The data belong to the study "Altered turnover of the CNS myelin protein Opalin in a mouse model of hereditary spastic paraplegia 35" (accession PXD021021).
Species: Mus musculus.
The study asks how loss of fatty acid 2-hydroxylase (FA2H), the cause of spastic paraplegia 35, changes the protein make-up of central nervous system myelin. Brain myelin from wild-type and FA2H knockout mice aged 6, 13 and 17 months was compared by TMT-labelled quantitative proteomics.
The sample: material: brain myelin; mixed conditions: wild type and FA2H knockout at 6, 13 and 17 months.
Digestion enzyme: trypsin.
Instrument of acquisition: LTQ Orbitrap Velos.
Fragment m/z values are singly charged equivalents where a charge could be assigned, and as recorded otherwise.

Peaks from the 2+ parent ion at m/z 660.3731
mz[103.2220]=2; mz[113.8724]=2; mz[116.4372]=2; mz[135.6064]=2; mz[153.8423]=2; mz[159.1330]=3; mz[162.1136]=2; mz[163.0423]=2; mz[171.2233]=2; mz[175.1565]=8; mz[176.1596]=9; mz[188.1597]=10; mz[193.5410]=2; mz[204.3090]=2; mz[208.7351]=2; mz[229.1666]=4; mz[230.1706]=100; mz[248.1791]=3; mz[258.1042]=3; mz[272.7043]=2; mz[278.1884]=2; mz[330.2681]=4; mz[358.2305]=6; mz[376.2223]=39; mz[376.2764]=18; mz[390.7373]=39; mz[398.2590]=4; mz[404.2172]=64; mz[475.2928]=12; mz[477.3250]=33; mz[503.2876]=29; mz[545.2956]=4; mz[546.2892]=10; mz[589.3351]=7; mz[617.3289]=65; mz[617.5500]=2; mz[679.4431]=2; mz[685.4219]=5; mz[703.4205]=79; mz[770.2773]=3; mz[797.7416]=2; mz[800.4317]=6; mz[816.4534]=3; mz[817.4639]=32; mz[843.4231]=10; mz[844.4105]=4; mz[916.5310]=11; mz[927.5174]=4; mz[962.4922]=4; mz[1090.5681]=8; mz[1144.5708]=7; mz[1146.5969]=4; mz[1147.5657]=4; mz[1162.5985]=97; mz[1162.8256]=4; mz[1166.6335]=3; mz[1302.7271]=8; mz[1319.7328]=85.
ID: [+229.1629]-C[+71.0371]VNPETK[+229.1629]
Match confidence: 0.95
Mods: a TMT 6/10/11-plex tag on the N-terminus, propionamide on C1 and a TMT 6/10/11-plex tag on K7 | Formula: C51[13C]8H100N12[15N]2O17S | Calculated mass: 1318.7321 Da | Precursor error: -0.3 ppm | Bonds covered: 5 of 6 | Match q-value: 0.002 | Protein: Ribosome maturation protein SBDS (Sbds, P70122) | Measured neutral mass: 1318.732 Da | Residues whose order the peaks leave open: P4-E5
Peak identities: 376.2764 y1; 477.3250 y2; 703.4205 y4; 817.4639 y5; 916.5310 y6; 404.2172 b1; 503.2876 b2; 617.3289 b3; 843.4231 b5; 800.4317 y5-NH3; 376.2223 a1; 475.2928 a2; 589.3351 a3; 1319.7328 precursor; 230.1706 whole tag